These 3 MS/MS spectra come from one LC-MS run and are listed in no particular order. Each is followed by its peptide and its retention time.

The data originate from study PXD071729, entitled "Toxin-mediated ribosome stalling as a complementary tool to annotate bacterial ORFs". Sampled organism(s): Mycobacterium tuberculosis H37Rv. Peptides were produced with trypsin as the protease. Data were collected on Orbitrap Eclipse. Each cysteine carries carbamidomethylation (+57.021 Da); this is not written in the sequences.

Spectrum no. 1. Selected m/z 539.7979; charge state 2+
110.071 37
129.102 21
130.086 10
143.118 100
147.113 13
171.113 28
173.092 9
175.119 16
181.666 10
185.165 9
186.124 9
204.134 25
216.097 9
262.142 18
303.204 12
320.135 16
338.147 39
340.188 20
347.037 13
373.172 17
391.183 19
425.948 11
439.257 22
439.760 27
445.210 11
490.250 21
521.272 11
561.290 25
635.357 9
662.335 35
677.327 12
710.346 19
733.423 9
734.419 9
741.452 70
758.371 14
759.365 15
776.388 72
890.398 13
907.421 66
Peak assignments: 776.39: b7+; 741.45: y7+; 338.15: b3+; 110.07: H immonium; 439.76: y8++; 204.13: y2+; 439.26: int. PIEV; 129.10: y1-H2O+; 340.19: int. PIE; 320.14: b3-H2O+; 147.11: y1+; 303.20: y3+; 677.33: b6+; 130.09: y1-NH3+; 186.12: y2-H2O+; 173.09: a2+
Rank 1: AEHPIEVVGK (99%)
RT (min): 37.9

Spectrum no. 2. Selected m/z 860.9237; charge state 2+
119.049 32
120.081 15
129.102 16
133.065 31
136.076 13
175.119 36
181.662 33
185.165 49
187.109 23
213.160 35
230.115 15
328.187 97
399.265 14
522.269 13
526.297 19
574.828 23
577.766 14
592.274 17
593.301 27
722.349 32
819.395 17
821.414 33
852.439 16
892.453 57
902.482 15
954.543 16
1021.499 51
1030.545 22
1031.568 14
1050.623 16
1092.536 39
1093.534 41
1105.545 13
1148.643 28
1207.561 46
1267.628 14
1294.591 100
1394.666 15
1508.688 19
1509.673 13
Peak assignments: 1294.59: y12+; 328.19: b3+; 892.45: y8+; 1021.50: y9+; 185.17: a2+; 1207.56: y11+; 1093.53: y10+ isotope; 1092.54: y10+; 175.12: y1+; 213.16: b2+; 821.41: y7+; 722.35: y6+; 593.30: y5+; 187.11: int. VS; 1508.69: y14+; 120.08: F immonium; 522.27: y4+
Rank 1: VLDVSDAEAVEAFAER (99%)
RT (min): 95.1

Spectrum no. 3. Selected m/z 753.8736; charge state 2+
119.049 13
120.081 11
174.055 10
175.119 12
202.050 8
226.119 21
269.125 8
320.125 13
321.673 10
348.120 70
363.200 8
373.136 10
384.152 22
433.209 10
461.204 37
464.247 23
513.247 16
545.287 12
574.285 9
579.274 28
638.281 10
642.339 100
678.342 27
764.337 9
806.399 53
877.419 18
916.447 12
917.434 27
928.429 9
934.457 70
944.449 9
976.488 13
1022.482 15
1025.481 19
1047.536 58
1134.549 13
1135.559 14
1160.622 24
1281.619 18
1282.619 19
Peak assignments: 1047.54: y10+; 226.12: b2+; 1282.62: y12+ isotope; 877.42: y8+; 1281.62: y12+; 513.25: b5-H2O+; 1135.56: y11+ isotope; 1134.55: y11+; 976.49: y9+; 175.12: y1+; 120.08: F immonium; 764.34: y7+
Rank 1: PQFSAVLECASAAR (99%)
RT (min): 82.8